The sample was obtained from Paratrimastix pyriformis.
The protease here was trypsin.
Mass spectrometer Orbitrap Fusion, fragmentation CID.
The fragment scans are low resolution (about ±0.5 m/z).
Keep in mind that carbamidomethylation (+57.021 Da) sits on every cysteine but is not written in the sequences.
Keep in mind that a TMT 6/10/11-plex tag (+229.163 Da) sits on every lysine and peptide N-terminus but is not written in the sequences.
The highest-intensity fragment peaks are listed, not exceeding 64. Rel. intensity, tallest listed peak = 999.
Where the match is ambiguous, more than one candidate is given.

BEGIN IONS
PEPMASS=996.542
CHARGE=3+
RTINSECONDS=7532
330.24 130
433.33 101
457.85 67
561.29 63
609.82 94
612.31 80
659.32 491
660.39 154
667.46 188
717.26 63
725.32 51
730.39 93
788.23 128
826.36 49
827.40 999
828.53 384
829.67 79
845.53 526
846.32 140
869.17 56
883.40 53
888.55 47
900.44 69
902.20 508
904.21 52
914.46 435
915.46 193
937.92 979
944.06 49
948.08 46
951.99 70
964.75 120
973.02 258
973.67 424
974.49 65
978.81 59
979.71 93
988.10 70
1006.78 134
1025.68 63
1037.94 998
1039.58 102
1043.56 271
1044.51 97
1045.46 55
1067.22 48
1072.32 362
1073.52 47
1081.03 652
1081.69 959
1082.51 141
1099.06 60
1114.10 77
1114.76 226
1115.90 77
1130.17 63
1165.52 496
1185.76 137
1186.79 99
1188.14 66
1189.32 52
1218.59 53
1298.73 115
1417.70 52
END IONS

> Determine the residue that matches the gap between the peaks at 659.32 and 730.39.
The spacing of 71.07 matches alanine (A), whose residue mass is 71.04.

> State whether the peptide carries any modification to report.
No, nothing to report.

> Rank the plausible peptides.
RPELPALPDDVAADLAAESPAPEGK, confident

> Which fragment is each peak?
330.24: y4²⁺; 433.33: y2; 457.85: y7²⁺; 609.82: b9²⁺; 612.31: b3; 659.32: y4; 660.39: y4 M+1; 667.46: b10²⁺; 725.32: b4; 730.39: y5; 788.23: b13²⁺; 827.40: y6; 828.53: y6 M+1; 845.53: b14²⁺; 902.20: b15²⁺; 914.46: y7; 915.46: y7 M+1; 937.92: b16²⁺; 973.02: b17²⁺; 1006.78: b7; 1025.68: y8-H2O; 1037.94: b18²⁺; 1043.56: y8; 1044.51: y8 M+1; 1072.32: b19-H2O²⁺; 1081.03: b19²⁺; 1114.76: y9; 1115.90: y9 M+1; 1165.52: b21²⁺; 1185.76: y10; 1186.79: y10 M+1; 1218.59: b9; 1298.73: y11